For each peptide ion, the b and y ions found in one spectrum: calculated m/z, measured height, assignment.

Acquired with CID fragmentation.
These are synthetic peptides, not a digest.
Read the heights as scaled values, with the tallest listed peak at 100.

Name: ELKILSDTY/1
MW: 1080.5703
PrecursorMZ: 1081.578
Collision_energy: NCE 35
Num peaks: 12
371.229 12 b(3)
398.156 3 y(3)
484.313 80 b(4)
485.188 5 y(4)
597.397 73 b(5)
598.272 8 y(5)
684.429 28 b(6)
711.356 29 y(6)
799.456 100 b(7)
839.451 53 y(7)
900.504 93 b(8)
952.535 40 y(8)

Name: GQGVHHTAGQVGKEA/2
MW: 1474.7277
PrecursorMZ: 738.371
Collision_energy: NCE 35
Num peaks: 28
243.109 1 b(3)
342.177 2 b(4)
347.193 4 y(3)
404.214 16 y(4)
479.236 32 b(5)
487.234 4 b(10)²⁺
503.282 10 y(5)
536.768 20 b(11)²⁺
565.279 19 b(12)²⁺
567.786 16 y(11)²⁺
616.295 26 b(6)
617.320 7 y(12)²⁺
629.326 65 b(13)²⁺
631.341 2 y(6)
645.831 28 y(13)²⁺
688.362 19 y(7)
693.847 100 b(14)²⁺
717.343 14 b(7)
759.400 5 y(8)
788.380 17 b(8)
845.401 11 b(9)
860.447 20 y(9)
973.460 25 b(10)
997.506 26 y(10)
1072.528 36 b(11)
1129.550 16 b(12)
1134.565 14 y(11)
1290.655 3 y(13)

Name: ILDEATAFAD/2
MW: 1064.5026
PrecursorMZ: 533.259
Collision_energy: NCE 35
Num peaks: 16
205.082 14 y(2)
227.175 4 b(2)
342.202 3 b(3)
352.150 13 y(3)
423.187 28 y(4)
471.245 9 b(4)
524.235 100 y(5)
542.282 12 b(5)
595.272 8 y(6)
643.330 38 b(6)
714.367 24 b(7)
724.315 4 y(7)
839.342 5 y(8)
861.435 37 b(8)
932.472 28 b(9)
952.426 3 y(9)

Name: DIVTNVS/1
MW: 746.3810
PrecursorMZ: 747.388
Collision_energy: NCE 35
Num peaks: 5
328.187 2 b(3)
420.209 5 y(4)
519.277 2 y(5)
543.277 5 b(5)
642.346 100 b(6)

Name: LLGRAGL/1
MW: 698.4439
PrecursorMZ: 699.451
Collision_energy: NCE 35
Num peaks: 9
227.175 2 b(2)
260.160 3 y(3)
284.197 4 b(3)
416.262 4 y(4)
440.298 49 b(4)
473.283 10 y(5)
511.335 12 b(5)
568.357 19 b(6)
586.367 100 y(6)

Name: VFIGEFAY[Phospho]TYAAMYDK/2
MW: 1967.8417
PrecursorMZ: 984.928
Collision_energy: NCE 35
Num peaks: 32
360.228 5 b(3)
417.250 3 b(4)
425.203 30 y(3)
481.718 2 y(8)²⁺
546.292 14 b(5)
556.244 46 y(4)
603.233 2 y(9)²⁺
627.281 48 y(5)
638.751 3 y(10)²⁺
693.361 19 b(6)
698.318 38 y(6)
712.286 8 y(11)²⁺
764.398 20 b(7)
776.807 3 y(12)²⁺
805.318 11 y(13)²⁺
861.381 100 y(7)
935.394 24 y(15)²⁺
962.429 67 y(8)
1007.427 20 b(8)
1108.475 13 b(9)
1205.458 69 y(9)
1271.538 13 b(10)
1276.496 83 y(10)
1342.576 42 b(11)
1413.613 31 b(12)
1423.564 99 y(11)
1544.653 17 b(13)
1552.607 7 y(12)
1609.628 50 y(13)
1707.716 9 b(14)
1722.712 6 y(14)
1822.743 3 b(15)

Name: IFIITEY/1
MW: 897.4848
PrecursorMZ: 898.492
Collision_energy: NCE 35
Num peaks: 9
261.160 4 b(2)
311.124 1 y(2)
374.244 18 b(3)
412.171 4 y(3)
487.328 16 b(4)
525.255 10 y(4)
588.376 11 b(5)
638.340 6 y(5)
717.418 100 b(6)

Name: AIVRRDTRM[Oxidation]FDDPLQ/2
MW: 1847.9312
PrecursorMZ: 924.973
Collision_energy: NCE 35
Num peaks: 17
357.213 2 y(3)
440.298 2 b(4)
472.240 3 y(4)
484.791 2 b(8)²⁺
596.399 5 b(5)
627.277 2 y(10)²⁺
631.843 6 b(10)²⁺
689.356 75 b(11)²⁺
711.426 8 b(6)
746.870 100 b(12)²⁺
783.378 1 y(12)²⁺
851.938 4 b(14)²⁺
881.371 1 y(7)
889.454 2 y(14)²⁺
1138.520 9 y(9)
1253.547 3 y(10)
1377.706 2 b(11)

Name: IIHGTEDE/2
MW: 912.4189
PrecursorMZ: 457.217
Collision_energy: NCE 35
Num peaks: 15
148.060 33 y(1)
227.175 14 b(2)
263.087 61 y(2)
344.133 3 y(6)²⁺
364.234 19 b(3)
383.690 58 b(7)²⁺
392.130 11 y(3)
400.675 11 y(7)²⁺
421.256 22 b(4)
522.303 11 b(5)
550.199 8 y(5)
651.346 72 b(6)
687.258 11 y(6)
766.373 100 b(7)
800.342 31 y(7)

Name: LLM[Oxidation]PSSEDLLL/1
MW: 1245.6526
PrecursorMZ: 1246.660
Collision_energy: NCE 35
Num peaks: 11
558.296 2 b(5)
602.340 3 y(5)
645.328 3 b(6)
774.370 6 b(7)
776.404 5 y(7)
873.456 47 y(8)
889.397 20 b(8)
1002.481 58 b(9)
1020.492 14 y(9)
1115.565 100 b(10)
1133.576 5 y(10)

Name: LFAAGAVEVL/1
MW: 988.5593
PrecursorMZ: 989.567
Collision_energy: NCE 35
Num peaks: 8
531.293 6 b(6)
587.340 5 y(6)
630.361 15 b(7)
658.377 4 y(7)
729.414 8 y(8)
759.404 30 b(8)
858.472 100 b(9)
876.483 4 y(9)

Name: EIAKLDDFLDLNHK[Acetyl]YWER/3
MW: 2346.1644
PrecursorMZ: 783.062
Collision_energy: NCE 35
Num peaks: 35
243.134 2 b(2)
304.162 3 y(2)
314.171 1 b(3)
442.266 3 b(4)
480.738 15 y(6)²⁺
490.241 11 y(3)
537.759 16 y(7)²⁺
555.350 4 b(5)
594.301 34 y(8)²⁺
651.815 20 y(9)²⁺
653.304 27 y(4)
670.377 6 b(6)
694.359 5 b(12)²⁺
708.357 8 y(10)²⁺
762.888 3 b(13)²⁺
781.891 2 y(11)²⁺
823.410 22 y(5)
839.405 23 y(12)²⁺
847.941 6 b(14)²⁺
896.918 69 y(13)²⁺
929.473 4 b(15)²⁺
932.472 1 b(8)
953.460 100 y(14)²⁺
960.469 17 y(6)
1017.508 23 y(15)²⁺
1022.512 3 b(16)²⁺
1045.556 2 b(9)
1053.026 50 y(16)²⁺
1074.512 12 y(7)
1087.034 4 b(17)²⁺
1109.568 2 y(17)²⁺
1160.583 10 b(10)
1187.596 4 y(8)
1302.623 3 y(9)
1387.710 1 b(12)